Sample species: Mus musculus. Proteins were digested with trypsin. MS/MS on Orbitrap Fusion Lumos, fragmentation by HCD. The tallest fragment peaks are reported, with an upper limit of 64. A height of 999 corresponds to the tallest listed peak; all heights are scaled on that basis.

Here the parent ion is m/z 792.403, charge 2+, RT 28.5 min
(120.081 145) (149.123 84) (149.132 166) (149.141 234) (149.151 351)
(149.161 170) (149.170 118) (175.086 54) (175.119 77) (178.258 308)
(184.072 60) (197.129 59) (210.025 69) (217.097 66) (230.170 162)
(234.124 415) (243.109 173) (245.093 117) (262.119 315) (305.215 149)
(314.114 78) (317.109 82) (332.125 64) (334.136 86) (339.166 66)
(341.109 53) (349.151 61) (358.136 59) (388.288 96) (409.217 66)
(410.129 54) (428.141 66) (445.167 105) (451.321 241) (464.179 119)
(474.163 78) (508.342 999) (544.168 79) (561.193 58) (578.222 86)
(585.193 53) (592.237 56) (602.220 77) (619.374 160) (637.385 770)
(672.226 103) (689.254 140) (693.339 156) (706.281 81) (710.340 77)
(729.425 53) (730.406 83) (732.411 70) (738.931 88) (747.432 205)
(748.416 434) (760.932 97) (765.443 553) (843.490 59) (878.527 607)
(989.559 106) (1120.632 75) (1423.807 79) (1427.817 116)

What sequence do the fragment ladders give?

For the precursor at m/z 792.403 in charge state 2+, the neutral mass is 1582.791 Da.

The y series is read from the C-terminus and starts from water plus a proton (19.018):
y1 451.321: +432.303 = K(+304.21)
y2 508.342: +57.021 = G
y3 637.385: +129.043 = E
y4 765.443: +128.058 = Q
y5 878.527: +113.084 = L/I
y7 1120.632: +242.105 = a mass that would fit N + Q
End of the y ladder to MH+: 463.17 = a stretch of undetermined residues

Starting from a proton (1.007), the b series reads from the N-terminus:
b2 262.119: +261.112 = a mass that would fit F + N
b3 349.151: +87.032 = S
b4 464.179: +115.028 = D
b5 578.222: +114.043 = N
b6 706.281: +128.059 = Q

From these steps alone: [gap 261.112]SDNQLQEGK(tmtpro). L stands for leucine or isoleucine, which have the same mass.

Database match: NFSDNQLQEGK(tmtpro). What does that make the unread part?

NF accounts for the 261.112 gap (calc. 261.111).
Peptide mass: 1582.791 Da (calculated).

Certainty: 99%
Ion assignments: y1 451.321; y2 508.342; y3 637.385; y4 765.443; y5 878.527; y7 1120.632; b2 262.119; b3 349.151; b4 464.179; b5 578.222; b6 706.281; y3-H2O 619.374; y4-H2O 747.432; y4-NH3 748.416; y6-NH3 989.559; b2-NH3 245.093; b3-NH3 332.125; b5-NH3 561.193; b6-NH3 689.254; a2 234.124; internal-NQ 243.109; internal-SDN 317.109; internal-DNQ 358.136; internal-SDNQ 445.167; Imm-F 120.081; intact tag 305.215